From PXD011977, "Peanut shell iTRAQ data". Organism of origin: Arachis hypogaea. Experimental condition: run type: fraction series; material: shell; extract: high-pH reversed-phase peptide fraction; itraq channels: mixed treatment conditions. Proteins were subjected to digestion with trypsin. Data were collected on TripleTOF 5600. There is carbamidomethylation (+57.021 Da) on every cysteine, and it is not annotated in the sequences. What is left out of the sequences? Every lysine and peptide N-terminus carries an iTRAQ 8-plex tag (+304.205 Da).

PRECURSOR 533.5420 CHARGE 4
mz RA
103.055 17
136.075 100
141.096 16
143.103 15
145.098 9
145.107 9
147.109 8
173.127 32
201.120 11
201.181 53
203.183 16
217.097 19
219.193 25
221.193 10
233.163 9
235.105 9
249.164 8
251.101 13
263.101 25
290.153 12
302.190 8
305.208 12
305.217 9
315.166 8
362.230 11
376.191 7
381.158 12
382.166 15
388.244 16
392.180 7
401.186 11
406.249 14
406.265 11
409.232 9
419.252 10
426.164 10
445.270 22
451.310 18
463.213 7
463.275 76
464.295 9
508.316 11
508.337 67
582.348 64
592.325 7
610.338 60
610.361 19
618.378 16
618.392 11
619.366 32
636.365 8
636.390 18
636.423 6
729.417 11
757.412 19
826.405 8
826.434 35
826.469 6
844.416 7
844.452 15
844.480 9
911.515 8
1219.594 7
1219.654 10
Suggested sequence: TGFFSLFDYIQGK - 0.99
Modified residues: only the fixed ones
Elemental formula: C88[13C]14H151N21[15N]2O26
Monoisotopic mass: 2130.1611 Da
Precursor error: -10.4 ppm
Share of listed intensity explained: 54%
Bond coverage: 9 of 12
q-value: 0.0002
Measured neutral mass: 2130.139 Da
Order not shown by the fragments: L6-D8, Y9-I10
Peak annotations: y1 451.310, y2 508.337, y3 636.390, b1 406.265, b2 463.275, b3 610.361, b4 757.412, b5 844.452, b8 1219.654, y3-NH3 619.366, b2-H2O 445.270, b5-H2O 826.434, a3 582.348, a4 729.417, internal SL-CO 173.127, internal SL 201.120, internal FS-H2O 217.097, internal FS 235.105, internal FD 263.101, internal DYI 392.180, internal FDY 426.164, internal SLFD 463.213, imm Y 136.075